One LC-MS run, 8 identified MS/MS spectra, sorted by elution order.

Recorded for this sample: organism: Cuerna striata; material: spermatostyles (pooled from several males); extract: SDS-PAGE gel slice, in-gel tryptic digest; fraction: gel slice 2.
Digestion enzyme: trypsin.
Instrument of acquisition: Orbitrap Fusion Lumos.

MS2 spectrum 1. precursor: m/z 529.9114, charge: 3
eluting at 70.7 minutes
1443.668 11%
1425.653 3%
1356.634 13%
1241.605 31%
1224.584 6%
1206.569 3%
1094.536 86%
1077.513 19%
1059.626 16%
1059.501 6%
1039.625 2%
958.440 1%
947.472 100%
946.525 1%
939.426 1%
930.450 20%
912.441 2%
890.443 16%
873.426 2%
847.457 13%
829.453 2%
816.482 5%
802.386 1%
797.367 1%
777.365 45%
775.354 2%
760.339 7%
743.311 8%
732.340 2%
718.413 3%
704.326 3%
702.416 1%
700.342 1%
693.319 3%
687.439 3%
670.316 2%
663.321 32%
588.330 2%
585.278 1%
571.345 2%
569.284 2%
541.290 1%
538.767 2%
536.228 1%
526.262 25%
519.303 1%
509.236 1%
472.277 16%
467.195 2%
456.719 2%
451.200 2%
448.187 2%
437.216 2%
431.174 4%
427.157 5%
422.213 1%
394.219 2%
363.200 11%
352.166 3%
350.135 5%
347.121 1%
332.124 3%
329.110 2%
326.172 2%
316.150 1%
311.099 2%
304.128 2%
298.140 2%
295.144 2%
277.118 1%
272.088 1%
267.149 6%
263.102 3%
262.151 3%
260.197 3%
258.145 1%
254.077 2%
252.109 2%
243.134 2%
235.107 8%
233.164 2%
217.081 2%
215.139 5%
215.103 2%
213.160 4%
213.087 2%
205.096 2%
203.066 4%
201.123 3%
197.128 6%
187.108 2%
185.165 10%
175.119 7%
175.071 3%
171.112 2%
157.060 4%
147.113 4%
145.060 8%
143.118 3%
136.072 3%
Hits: {"GSSDFFGLNHYTSR": "near certain"}
Calculated monoisotopic mass: 1586.7114 Da; Measured neutral mass: 1586.712 Da
Explained peaks: 143.118 [internal GL-28], 145.060 [b2], 157.060 [internal SS-18], 171.112 [internal GL], 175.071 [internal SS], 175.119 [y1], 203.066 [internal SD], 205.096 [internal FG], 235.107 [internal DF-28], 252.109 [internal NH], 262.151 [y2], 263.102 [internal DF], 267.149 [internal FF-28], 295.144 [internal FF], 329.110 [b4-18], 332.124 [internal SDF-18], 347.121 [b4], 350.135 [internal SDF], 352.166 [internal FFG], 363.200 [y3], 422.213 [internal GLNH], 437.216 [y7-17^2], 467.195 [internal DFFG], 509.236 [y4-17], 526.262 [y4], 538.767 [y9-18^2], 663.321 [y5], 760.339 [y6-17], 777.365 [y6], 873.426 [y7-17], 890.443 [y7], 930.450 [y8-17], 947.472 [y8], 1077.513 [y9-17], 1094.536 [y9], 1224.584 [y10-17], 1241.605 [y10], 1356.634 [y11], 1425.653 [y12-18], 1443.668 [y12]
Likely co-fragmented peptide: LVEFVPVEK [z=2] - 147.113 [y1], 213.160 [b2], 472.277 [y4], 571.345 [y5], 718.413 [y6], 847.457 [y7], 946.525 [y8]

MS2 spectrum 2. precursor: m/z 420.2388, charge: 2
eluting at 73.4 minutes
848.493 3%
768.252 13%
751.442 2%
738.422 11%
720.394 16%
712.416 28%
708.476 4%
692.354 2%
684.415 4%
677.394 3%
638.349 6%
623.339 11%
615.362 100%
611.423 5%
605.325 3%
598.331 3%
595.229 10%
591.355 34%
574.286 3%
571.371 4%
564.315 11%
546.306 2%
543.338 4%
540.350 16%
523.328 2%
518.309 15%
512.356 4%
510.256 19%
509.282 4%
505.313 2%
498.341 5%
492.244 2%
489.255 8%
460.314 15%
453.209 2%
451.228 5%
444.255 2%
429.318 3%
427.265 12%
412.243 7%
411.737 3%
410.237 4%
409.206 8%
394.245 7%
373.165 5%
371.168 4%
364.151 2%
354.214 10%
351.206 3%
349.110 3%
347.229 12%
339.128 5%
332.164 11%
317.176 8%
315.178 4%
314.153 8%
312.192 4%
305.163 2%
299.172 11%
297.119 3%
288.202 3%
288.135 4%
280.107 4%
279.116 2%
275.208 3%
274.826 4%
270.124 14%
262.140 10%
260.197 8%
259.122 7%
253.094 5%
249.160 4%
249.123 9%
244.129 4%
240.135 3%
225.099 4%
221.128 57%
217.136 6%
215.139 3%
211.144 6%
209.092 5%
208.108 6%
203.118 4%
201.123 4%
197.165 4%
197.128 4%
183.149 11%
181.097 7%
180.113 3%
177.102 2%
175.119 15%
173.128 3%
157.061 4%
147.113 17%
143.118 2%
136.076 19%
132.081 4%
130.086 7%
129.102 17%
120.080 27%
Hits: {"TFMLSIK": "near certain"}
Calculated monoisotopic mass: 838.4623 Da; Protein match: DhaK domain-containing protein (g.24689, A0A1B6G9A8); Location: 460-466; Measured neutral mass: 838.463 Da
Explained peaks: 120.080 [F immonium], 129.102 [y1-18], 130.086 [y1-17], 147.113 [y1], 221.128 [a2], 249.123 [b2], 260.197 [y2], 314.153 [internal MLS-18], 332.164 [internal MLS], 347.229 [y3], 460.314 [y4], 591.355 [y5], 738.422 [y6]
Likely co-fragmented peptide: KQGLLPLTFDK [z=3] - 262.140 [y2], 409.206 [y3], 427.265 [b4], 510.256 [y4], 540.350 [b5], 623.339 [y5], 720.394 [y6]

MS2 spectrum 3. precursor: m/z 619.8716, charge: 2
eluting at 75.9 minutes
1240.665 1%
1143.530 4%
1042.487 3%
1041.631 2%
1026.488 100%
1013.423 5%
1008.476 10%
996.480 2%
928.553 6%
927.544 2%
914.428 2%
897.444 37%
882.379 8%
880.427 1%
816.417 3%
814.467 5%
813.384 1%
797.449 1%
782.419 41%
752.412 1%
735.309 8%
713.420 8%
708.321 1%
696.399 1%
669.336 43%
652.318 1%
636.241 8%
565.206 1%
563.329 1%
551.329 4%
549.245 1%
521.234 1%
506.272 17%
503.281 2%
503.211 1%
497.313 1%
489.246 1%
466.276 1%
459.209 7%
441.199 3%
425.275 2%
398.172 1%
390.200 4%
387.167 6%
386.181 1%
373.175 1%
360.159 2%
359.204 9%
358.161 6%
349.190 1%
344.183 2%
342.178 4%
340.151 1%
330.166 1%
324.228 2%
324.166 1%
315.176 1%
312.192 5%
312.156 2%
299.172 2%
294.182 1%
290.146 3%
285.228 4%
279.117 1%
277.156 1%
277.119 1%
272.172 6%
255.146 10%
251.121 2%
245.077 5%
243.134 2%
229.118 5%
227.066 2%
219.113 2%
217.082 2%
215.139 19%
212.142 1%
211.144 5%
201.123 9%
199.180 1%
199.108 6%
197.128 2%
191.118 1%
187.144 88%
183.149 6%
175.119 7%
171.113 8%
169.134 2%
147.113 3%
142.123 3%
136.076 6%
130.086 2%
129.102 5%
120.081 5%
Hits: {"TPIITPLINEK": "very likely"}
Calculated monoisotopic mass: 1237.7282 Da; Protein match: Uncharacterized protein (g.10496, A0A1B6FNT3); Location: 450-460; Measured neutral mass: 1237.729 Da
Explained peaks: 129.102 [y1-18], 130.086 [y1-17], 147.113 [y1], 171.113 [a2], 199.108 [b2], 294.182 [b3-18], 312.192 [b3], 373.175 [y3-17], 390.200 [y3], 425.275 [b4], 503.281 [y4], 696.399 [y6-17], 713.420 [y6], 814.467 [y7], 927.544 [y8]
Likely co-fragmented peptide: TIEDIYFSPR [z=2] - 175.119 [y1], 215.139 [b2], 272.172 [y2], 344.183 [b3], 359.204 [y3], 459.209 [b4], 506.272 [y4], 669.336 [y5], 782.419 [y6], 897.444 [y7], 1026.488 [y8]

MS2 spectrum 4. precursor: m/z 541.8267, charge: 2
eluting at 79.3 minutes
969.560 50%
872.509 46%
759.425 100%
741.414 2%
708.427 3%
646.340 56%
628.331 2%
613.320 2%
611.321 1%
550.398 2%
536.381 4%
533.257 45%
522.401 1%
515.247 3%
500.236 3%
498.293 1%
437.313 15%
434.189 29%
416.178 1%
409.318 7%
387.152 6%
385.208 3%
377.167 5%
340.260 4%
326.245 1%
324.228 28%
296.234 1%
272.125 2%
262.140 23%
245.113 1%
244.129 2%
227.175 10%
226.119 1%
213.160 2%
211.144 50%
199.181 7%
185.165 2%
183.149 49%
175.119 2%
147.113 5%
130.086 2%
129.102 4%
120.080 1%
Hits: {"LPIIIVGDDK": "near certain"}
Calculated monoisotopic mass: 1081.6383 Da; Protein match: Uncharacterized protein (g.24733, A0A1B6GIP3); Location: 655-664; Measured neutral mass: 1081.639 Da
Explained peaks: 129.102 [y1-18], 130.086 [y1-17], 147.113 [y1], 183.149 [a2], 185.165 [internal IV-28], 199.181 [internal II-28], 211.144 [b2], 213.160 [internal IV], 227.175 [internal II], 244.129 [y2-18], 245.113 [y2-17], 262.140 [y2], 272.125 [internal VGD], 296.234 [a3], 324.228 [b3], 326.245 [internal IIV], 340.260 [internal III], 377.167 [y3], 385.208 [internal IVGD], 387.152 [internal VGDD], 409.318 [a4], 416.178 [y4-18], 434.189 [y4], 437.313 [b4], 515.247 [y5-18], 522.401 [a5], 533.257 [y5], 536.381 [internal PIIIV], 550.398 [b5], 628.331 [y6-18], 646.340 [y6], 741.414 [y7-18], 759.425 [y7], 872.509 [y8], 969.560 [y9]

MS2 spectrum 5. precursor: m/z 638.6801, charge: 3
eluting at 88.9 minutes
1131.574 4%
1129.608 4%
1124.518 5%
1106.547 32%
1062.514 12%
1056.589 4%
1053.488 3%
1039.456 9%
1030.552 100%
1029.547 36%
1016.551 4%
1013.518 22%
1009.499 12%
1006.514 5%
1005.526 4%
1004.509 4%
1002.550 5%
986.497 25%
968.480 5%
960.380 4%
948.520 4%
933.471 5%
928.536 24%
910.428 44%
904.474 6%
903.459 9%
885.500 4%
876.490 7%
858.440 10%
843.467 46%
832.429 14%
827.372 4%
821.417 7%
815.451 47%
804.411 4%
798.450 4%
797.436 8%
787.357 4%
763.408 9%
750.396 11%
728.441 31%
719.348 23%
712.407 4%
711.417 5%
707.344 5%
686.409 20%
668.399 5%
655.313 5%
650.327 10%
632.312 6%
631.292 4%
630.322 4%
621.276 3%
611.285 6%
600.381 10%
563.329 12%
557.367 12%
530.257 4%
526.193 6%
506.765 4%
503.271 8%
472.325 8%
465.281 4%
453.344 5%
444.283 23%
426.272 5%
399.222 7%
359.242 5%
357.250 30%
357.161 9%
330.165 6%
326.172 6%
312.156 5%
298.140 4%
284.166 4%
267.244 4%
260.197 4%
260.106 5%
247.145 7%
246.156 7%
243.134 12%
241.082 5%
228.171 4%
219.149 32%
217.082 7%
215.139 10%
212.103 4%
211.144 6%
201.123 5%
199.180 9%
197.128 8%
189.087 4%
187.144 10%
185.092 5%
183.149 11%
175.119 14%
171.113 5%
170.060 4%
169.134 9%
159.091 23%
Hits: {"VKLEMQEQLEELSPIK": "near certain"}
Calculated monoisotopic mass: 1913.0180 Da; Measured neutral mass: 1913.018 Da
Explained peaks: 211.144 [b2-17], 228.171 [b2], 260.197 [y2], 312.156 [internal ELS-18], 330.165 [internal ELS], 357.250 [y3], 399.222 [y7-18^2], 426.272 [y4-18], 444.283 [y4], 557.367 [y5], 668.399 [y6-18], 686.409 [y6], 797.436 [y7-18], 815.451 [y7], 858.440 [b7], 928.536 [y8], 968.480 [b8-18], 986.497 [b8], 1056.589 [y9]
Likely co-fragmented peptide: GGITALLGFNGAGK [z=2] - 650.327 [y7], 763.408 [y8], 876.490 [y9], 1129.608 [b13]

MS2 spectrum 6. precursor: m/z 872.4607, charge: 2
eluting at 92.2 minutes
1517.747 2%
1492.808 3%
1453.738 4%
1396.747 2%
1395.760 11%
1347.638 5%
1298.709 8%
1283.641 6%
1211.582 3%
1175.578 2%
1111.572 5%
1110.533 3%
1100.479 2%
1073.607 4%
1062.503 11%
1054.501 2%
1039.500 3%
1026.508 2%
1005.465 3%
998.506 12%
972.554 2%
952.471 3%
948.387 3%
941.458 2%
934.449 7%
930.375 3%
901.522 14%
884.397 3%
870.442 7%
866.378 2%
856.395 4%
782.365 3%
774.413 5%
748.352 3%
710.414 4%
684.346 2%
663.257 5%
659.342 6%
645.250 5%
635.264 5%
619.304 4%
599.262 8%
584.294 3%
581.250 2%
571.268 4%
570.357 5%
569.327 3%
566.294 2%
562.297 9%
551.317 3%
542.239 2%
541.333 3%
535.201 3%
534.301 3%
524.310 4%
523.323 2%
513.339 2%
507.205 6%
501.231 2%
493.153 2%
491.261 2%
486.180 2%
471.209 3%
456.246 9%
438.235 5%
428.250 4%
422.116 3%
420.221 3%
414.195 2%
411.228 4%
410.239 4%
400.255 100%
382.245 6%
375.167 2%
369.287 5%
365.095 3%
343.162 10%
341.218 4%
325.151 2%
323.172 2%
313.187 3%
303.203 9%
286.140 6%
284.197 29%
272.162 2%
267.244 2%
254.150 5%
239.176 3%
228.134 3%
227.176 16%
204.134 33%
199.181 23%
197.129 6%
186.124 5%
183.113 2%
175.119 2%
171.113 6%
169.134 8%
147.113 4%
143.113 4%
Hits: {"ILGLGDLGAC(cam)GM(ox)GIPVGK": "near certain"}
Calculated monoisotopic mass: 1742.9059 Da; Protein match: Malic enzyme N-terminal domain-containing protein (g.38904, A0A1B6H4G2); Location: 201-218; Measured neutral mass: 1742.907 Da
Explained peaks: 147.113 [y1], 169.134 [internal PV-28], 171.113 [internal LG], 186.124 [y2-18], 197.129 [internal PV], 199.181 [a2], 204.134 [y2], 227.176 [b2], 228.134 [internal GLG], 254.150 [internal PVG], 284.197 [b3], 286.140 [internal LGD], 303.203 [y3], 341.218 [internal LGLG], 343.162 [internal GLGD], 365.095 [internal C(cam)GM(ox)], 375.167 [internal GM(ox)GI], 382.245 [y4-18], 400.255 [y4], 422.116 [internal C(cam)GM(ox)G], 513.339 [y5], 541.333 [a6], 551.317 [b6-18], 569.327 [b6], 570.357 [y6], 710.414 [y8-64], 774.413 [y8], 934.449 [y9], 998.506 [y11-64], 1062.503 [y11], 1175.578 [y12], 1283.641 [y14-64], 1347.638 [y14], 1453.738 [y16-64], 1517.747 [y16]

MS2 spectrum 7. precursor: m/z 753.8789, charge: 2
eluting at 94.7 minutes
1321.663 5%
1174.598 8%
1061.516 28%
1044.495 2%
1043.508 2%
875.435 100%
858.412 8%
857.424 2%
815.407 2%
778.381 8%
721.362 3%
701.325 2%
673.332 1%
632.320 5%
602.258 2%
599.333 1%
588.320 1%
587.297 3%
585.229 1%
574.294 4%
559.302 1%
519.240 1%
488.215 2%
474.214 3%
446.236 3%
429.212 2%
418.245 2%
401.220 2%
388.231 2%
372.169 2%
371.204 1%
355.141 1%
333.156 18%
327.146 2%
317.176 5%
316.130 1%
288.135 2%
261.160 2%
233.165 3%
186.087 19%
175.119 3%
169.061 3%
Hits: {"GQFLWPGFGENVR": "near certain"}
Calculated monoisotopic mass: 1505.7415 Da; Protein match: Phosphoenolpyruvate carboxykinase [GTP] (g.30617, A0A1B6EVH1); Location: 421-433; Measured neutral mass: 1505.743 Da
Explained peaks: 169.061 [b2-17], 175.119 [y1], 186.087 [b2], 233.165 [internal FL-28], 261.160 [internal FL], 316.130 [b3-17], 333.156 [b3], 371.204 [y3-17], 388.231 [y3], 418.245 [a4], 429.212 [b4-17], 446.236 [b4], 488.215 [internal PGFGE], 574.294 [y5], 602.258 [internal PGFGEN], 632.320 [b5], 721.362 [y6], 778.381 [y7], 857.424 [y8-18], 858.412 [y8-17], 875.435 [y8], 1043.508 [y9-18], 1044.495 [y9-17], 1061.516 [y9], 1174.598 [y10], 1321.663 [y11]

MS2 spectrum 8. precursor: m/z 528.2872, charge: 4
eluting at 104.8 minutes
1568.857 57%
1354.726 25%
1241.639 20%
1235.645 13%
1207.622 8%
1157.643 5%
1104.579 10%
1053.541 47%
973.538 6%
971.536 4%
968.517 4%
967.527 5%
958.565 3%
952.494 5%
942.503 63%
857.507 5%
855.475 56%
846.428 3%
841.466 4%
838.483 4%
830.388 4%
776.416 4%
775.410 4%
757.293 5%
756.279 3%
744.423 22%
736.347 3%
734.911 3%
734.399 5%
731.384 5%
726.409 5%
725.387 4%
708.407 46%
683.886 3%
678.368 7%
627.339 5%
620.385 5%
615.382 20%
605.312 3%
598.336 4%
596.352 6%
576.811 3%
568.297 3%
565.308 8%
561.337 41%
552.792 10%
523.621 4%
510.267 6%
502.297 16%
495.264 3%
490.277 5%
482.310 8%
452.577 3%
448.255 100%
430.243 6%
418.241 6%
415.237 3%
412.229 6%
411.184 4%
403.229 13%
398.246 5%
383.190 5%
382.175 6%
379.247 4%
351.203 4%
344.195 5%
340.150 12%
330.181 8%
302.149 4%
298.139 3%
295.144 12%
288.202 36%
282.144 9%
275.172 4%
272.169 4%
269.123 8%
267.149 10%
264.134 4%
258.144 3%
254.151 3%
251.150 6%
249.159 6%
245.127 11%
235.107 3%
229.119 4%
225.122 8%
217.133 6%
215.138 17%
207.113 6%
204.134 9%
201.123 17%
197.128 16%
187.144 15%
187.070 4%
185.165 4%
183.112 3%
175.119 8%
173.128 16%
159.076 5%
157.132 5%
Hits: {"ELDAITILHHELEALHQK": "near certain"}
Calculated monoisotopic mass: 2109.1219 Da; Measured neutral mass: 2109.120 Da
Explained peaks: 215.138 [a2], 225.122 [b2-18], 258.144 [y2-17], 275.172 [y2], 340.150 [b3-18], 411.184 [b4-18], 412.229 [y3], 523.621 [y13^3], 552.792 [y9^2], 596.352 [y5], 725.387 [y6], 734.399 [y12^2], 776.416 [y13-17^2], 838.483 [y7], 841.466 [y14^2], 967.527 [y8], 1104.579 [y9], 1241.639 [y10], 1354.726 [y11], 1568.857 [y13]
Likely co-fragmented peptide: LSFFLPFGK [z=2] - 201.123 [b2], 204.134 [y2], 351.203 [y3], 448.255 [y4], 495.264 [b4], 561.337 [y5], 708.407 [y6], 855.475 [y7], 942.503 [y8]